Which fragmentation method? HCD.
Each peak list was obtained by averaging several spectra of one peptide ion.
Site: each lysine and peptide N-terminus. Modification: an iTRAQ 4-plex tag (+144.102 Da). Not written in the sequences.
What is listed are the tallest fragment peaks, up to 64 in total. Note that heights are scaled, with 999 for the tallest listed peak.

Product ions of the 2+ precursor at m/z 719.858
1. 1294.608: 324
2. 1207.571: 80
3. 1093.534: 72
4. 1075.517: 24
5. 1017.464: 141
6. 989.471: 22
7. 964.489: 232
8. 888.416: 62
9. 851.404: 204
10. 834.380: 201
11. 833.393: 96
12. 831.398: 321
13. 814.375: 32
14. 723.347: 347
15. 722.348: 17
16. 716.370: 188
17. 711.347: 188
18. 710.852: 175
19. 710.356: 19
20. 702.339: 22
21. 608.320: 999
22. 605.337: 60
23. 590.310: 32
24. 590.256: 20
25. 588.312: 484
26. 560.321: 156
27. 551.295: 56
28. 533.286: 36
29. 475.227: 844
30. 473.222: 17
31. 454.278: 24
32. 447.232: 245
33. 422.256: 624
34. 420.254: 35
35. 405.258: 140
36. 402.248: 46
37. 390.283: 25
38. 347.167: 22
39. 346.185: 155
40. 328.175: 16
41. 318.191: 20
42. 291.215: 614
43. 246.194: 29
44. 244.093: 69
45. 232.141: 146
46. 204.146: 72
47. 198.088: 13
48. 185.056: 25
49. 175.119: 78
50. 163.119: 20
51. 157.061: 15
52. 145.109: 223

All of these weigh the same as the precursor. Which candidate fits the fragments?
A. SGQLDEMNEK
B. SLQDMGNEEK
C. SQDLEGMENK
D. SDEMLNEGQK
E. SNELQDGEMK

Chosen: E (SNELQDGEMK). Matches (b and y ions) = 4 for A, 6 for B, 9 for C, 6 for D and 17 for E.

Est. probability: 99%
Ion assignments:
y1: 291.215
y2: 422.256
y3: 551.295
y4: 608.320
y5: 723.347
y6: 851.404
y7: 964.489
y8: 1093.534
y9: 1207.571
b1: 232.141
b2: 346.185
b3: 475.227
b4: 588.312
b5: 716.370
b6: 831.398
b7: 888.416
b8: 1017.464
y3-H2O: 533.286
y4-H2O: 590.310
y6-H2O: 833.393
y6-NH3: 834.380
y8-H2O: 1075.517
b2-H2O: 328.175
b6-NH3: 814.375
a1: 204.146
a2: 318.191
a3: 447.232
a4: 560.321
a8: 989.471
precursor-H2O++: 710.852
precursor-NH3++: 711.347
internal NE: 244.093
tag ion: 145.109